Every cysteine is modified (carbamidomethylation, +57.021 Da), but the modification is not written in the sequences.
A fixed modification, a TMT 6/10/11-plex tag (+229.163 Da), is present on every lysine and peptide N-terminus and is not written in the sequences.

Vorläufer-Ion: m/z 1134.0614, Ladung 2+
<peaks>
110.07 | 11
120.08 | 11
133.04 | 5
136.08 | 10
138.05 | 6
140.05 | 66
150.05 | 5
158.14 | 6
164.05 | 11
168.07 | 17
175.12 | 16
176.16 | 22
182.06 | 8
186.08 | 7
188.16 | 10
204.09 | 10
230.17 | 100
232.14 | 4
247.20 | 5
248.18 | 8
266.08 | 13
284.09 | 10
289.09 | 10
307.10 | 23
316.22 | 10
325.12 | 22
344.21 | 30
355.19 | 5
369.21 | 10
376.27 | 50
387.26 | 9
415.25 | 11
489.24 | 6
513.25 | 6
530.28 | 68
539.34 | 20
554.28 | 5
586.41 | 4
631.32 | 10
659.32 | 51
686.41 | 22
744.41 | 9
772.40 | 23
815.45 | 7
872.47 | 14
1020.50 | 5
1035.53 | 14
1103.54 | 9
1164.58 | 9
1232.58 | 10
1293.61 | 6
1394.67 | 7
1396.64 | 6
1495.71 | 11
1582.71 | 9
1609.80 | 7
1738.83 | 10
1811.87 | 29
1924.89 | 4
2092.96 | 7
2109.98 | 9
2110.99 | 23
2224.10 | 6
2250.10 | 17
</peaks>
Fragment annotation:
120.08: immonium F
136.08: immonium Y
230.17: tag ion
316.22: a1
344.21: b1
376.27: y1
387.26: a2
415.25: b2
513.25: b3-NH3
530.28: b3
539.34: y2
631.32: a4
659.32: b4
686.41: y3
744.41: a5
772.40: b5
815.45: y4
872.47: y5
1035.53: y6
1103.54: b8
1164.58: y7
1232.58: b9
1293.61: y8
1394.67: y9
1495.71: y10
Leading candidate: NADEITTEEYGEFYK [99%]
Mods: only the fixed ones
Bonds covered: 14 of 14
Order not fixed by the main ion series: none

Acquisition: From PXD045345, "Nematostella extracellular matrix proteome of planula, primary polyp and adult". The material is from Nematostella vectensis. The study defines the extracellular matrix proteome (matrisome) of the sea anemone Nematostella vectensis and how it changes across life stages. Decellularized mesoglea from planula larvae (3 dpf), primary polyps (10 dpf) and adults was analysed in biological triplicates by TMT9plex quantitative proteomics with high pH fractionation. Protease used: trypsin. The peptides were measured on Q Exactive.